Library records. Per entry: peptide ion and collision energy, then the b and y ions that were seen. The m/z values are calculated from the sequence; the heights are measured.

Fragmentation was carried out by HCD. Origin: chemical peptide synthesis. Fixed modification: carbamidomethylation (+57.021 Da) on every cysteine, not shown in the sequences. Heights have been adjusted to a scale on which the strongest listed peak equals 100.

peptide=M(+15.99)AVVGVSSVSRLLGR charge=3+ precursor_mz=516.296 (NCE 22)
1) (175.119, 1) <y1>
2) (219.080, 20) <b2>
3) (232.140, 1) <y2>
4) (318.148, 26) <b3>
5) (345.224, 1) <y3>
6) (417.217, 6) <b4>
7) (444.275, 1) <y8^2>
8) (458.309, 4) <y4>
9) (474.238, 1) <b5>
10) (487.791, 7) <y9^2>
11) (537.325, 4) <y10^2>
12) (565.836, 47) <y11^2>
13) (615.370, 100) <y12^2>
14) (658.374, 2) <b13^2>
15) (660.339, 3) <b7>
16) (664.904, 47) <y13^2>
17) (700.423, 8) <y14^2>
18) (701.442, 4) <y6>

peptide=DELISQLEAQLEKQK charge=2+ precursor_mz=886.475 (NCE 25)
1) (147.113, 9) <y1>
2) (245.077, 29) <b2>
3) (275.171, 16) <y2>
4) (358.161, 100) <b3>
5) (403.266, 28) <y3>
6) (471.245, 38) <b4>
7) (532.309, 16) <y4>
8) (558.277, 11) <b5>
9) (607.841, 3) <y10^2>
10) (645.393, 14) <y5>
11) (651.357, 42) <y11^2>
12) (686.336, 10) <b6>
13) (707.899, 34) <y12^2>
14) (764.441, 37) <y13^2>
15) (773.452, 11) <y6>
16) (799.420, 18) <b7>
17) (813.423, 2) <b14^2>
18) (828.962, 31) <y14^2>
19) (844.489, 37) <y7>
20) (928.462, 11) <b8>
21) (973.531, 38) <y8>
22) (999.499, 7) <b9>
23) (1086.615, 30) <y9>
24) (1127.558, 7) <b10>
25) (1214.674, 16) <y10>
26) (1240.642, 7) <b11>
27) (1301.706, 56) <y11>
28) (1369.685, 5) <b12>
29) (1414.790, 8) <y12>
30) (1625.838, 3) <b14>

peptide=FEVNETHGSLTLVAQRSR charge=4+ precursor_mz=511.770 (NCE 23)
1) (277.118, 21) <b2>
2) (376.187, 2) <b3>
3) (396.567, 1) <y11^3>
4) (429.193, 1) <b7^2>
5) (442.253, 2) <y12^3>
6) (465.778, 1) <y8^2>
7) (475.936, 5) <y13^3>
8) (490.230, 1) <b4>
9) (518.950, 2) <y14^3>
10) (522.320, 1) <y9^2>
11) (556.964, 23) <y15^3>
12) (565.836, 1) <y10^2>
13) (589.987, 100) <y16^3>
14) (594.346, 7) <y11^2>
15) (619.272, 1) <b5>
16) (633.001, 23) <y17^3>
17) (662.876, 4) <y12^2>
18) (713.400, 3) <y13^2>
19) (777.921, 2) <y14^2>
20) (834.942, 1) <y15^2>

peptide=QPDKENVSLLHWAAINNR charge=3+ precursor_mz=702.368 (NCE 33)
1) (175.119, 13) <y1>
2) (226.119, 7) <b2>
3) (341.146, 2) <b3>
4) (403.205, 7) <y3>
5) (491.254, 33) <y8^2>
6) (516.289, 10) <y4>
7) (587.326, 36) <y5>
8) (647.854, 3) <y11^2>
9) (658.363, 99) <y6>
10) (754.410, 2) <y13^2>
11) (818.931, 4) <y14^2>
12) (844.442, 100) <y7>
13) (981.501, 33) <y8>
14) (1094.585, 8) <y9>

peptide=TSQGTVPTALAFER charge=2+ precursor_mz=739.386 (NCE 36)
1) (175.119, 10) <y1>
2) (189.087, 3) <b2>
3) (304.162, 2) <y2>
4) (317.146, 1) <b3>
5) (374.167, 2) <b4>
6) (451.230, 3) <y3>
7) (452.748, 2) <y8^2>
8) (475.215, 1) <b5>
9) (522.267, 5) <y4>
10) (574.283, 1) <b6>
11) (635.351, 3) <y5>
12) (706.388, 4) <y6>
13) (807.436, 4) <y7>
14) (904.489, 100) <y8>
15) (1003.557, 13) <y9>
16) (1104.605, 7) <y10>
17) (1161.626, 18) <y11>
18) (1289.685, 1) <y12>

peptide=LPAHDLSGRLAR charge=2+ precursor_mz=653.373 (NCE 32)
1) (175.119, 44) <y1>
2) (211.144, 12) <b2>
3) (359.240, 8) <y3>
4) (386.743, 19) <y7^2>
5) (419.240, 8) <b4>
6) (512.786, 36) <y9^2>
7) (534.267, 37) <b5>
8) (548.305, 18) <y10^2>
9) (596.831, 100) <y11^2>
10) (647.351, 6) <b6>
11) (659.395, 10) <y6>
12) (772.479, 35) <y7>
13) (887.506, 10) <y8>
14) (1024.565, 8) <y9>
15) (1095.602, 12) <y10>
16) (1131.627, 15) <b11>

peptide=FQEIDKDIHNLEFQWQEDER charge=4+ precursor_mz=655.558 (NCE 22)
1) (175.119, 3) <y1>
2) (276.134, 6) <b2>
3) (304.162, 7) <y2>
4) (338.648, 7) <y5^2>
5) (419.188, 9) <y3>
6) (431.688, 15) <y6^2>
7) (543.935, 3) <b13^3>
8) (548.231, 34) <y4>
9) (586.621, 23) <b14^3>
10) (648.648, 14) <b15^3>
11) (676.290, 38) <y5>
12) (691.334, 3) <b16^3>
13) (734.348, 3) <b17^3>
14) (741.865, 34) <b12^2>
15) (815.399, 43) <b13^2>
16) (862.369, 26) <y6>
17) (879.428, 100) <b14^2>
18) (972.468, 16) <b15^2>
19) (1036.497, 2) <b16^2>

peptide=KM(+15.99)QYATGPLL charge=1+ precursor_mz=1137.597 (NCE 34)
1) (276.138, 46) <b2>
2) (342.239, 100) <y3>
3) (399.260, 62) <y4>
4) (404.196, 38) <b3>
5) (500.308, 72) <y5>
6) (567.260, 45) <b4>
7) (571.345, 23) <y6>
8) (638.297, 88) <b5>
9) (734.408, 34) <y7>
10) (739.344, 68) <b6>
11) (796.366, 57) <b7>
12) (862.467, 14) <y8>
13) (893.419, 12) <b8>
14) (1006.503, 43) <b9>

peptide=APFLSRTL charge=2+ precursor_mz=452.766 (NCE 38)
1) (132.102, 1) <y1>
2) (169.097, 18) <b2>
3) (233.150, 2) <y2>
4) (316.166, 3) <b3>
5) (389.251, 3) <y3>
6) (417.248, 4) <y7^2>
7) (476.283, 42) <y4>
8) (589.367, 72) <y5>
9) (736.435, 100) <y6>
10) (833.488, 9) <y7>

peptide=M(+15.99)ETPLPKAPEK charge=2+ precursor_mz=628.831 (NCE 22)
1) (147.113, 9) <y1>
2) (276.155, 3) <y2>
3) (277.085, 67) <b2>
4) (373.208, 25) <y3>
5) (378.133, 61) <b3>
6) (440.269, 5) <y8^2>
7) (444.245, 10) <y4>
8) (490.792, 21) <y9^2>
9) (555.779, 3) <b10^2>
10) (572.340, 3) <y5>
11) (669.393, 48) <y6>
12) (813.417, 4) <b7>
13) (879.530, 100) <y8>
14) (884.455, 19) <b8>
15) (980.578, 23) <y9>
16) (1110.550, 9) <b10>

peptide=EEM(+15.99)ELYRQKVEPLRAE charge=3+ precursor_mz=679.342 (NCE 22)
1) (148.060, 6) <y1>
2) (259.092, 23) <b2>
3) (293.171, 11) <y5^2>
4) (406.128, 10) <b3>
5) (471.274, 11) <y8^2>
6) (535.170, 7) <b4>
7) (535.304, 5) <y9^2>
8) (585.336, 96) <y5>
9) (612.290, 37) <b9^2>
10) (613.354, 32) <y10^2>
11) (661.824, 100) <b10^2>
12) (694.886, 56) <y11^2>
13) (714.378, 92) <y6>
14) (726.345, 74) <b11^2>
15) (751.428, 26) <y12^2>
16) (813.446, 61) <y7>
17) (815.949, 34) <y13^2>
18) (889.467, 38) <y14^2>

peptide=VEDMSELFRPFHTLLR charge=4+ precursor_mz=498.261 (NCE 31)
1) (175.119, 7) <y1>
2) (229.118, 12) <b2>
3) (320.200, 3) <y5^2>
4) (344.145, 3) <b3>
5) (401.287, 2) <y3>
6) (442.261, 2) <y7^2>
7) (476.942, 2) <y11^3>
8) (502.335, 9) <y4>
9) (505.953, 6) <y12^3>
10) (520.312, 8) <y8^2>
11) (549.633, 2) <y13^3>
12) (587.975, 3) <y14^3>
13) (593.846, 31) <y9^2>
14) (639.394, 3) <y5>
15) (650.388, 39) <y10^2>
16) (714.909, 32) <y11^2>
17) (758.425, 100) <y12^2>
18) (823.945, 15) <y13^2>
19) (881.459, 8) <y14^2>
20) (883.515, 6) <y7>

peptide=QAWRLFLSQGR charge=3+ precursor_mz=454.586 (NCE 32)
1) (175.119, 10) <y1>
2) (200.103, 2) <b2>
3) (224.119, 3) <y4^2>
4) (232.140, 11) <y2>
5) (280.661, 1) <y5^2>
6) (360.199, 19) <y3>
7) (447.231, 100) <y4>
8) (488.788, 12) <y8^2>
9) (501.780, 1) <b8^2>
10) (560.315, 54) <y5>
11) (581.828, 60) <y9^2>
12) (594.320, 2) <b10^2>
13) (617.346, 34) <y10^2>
14) (655.367, 3) <b5>
15) (707.383, 12) <y6>
16) (802.436, 3) <b6>
17) (820.468, 9) <y7>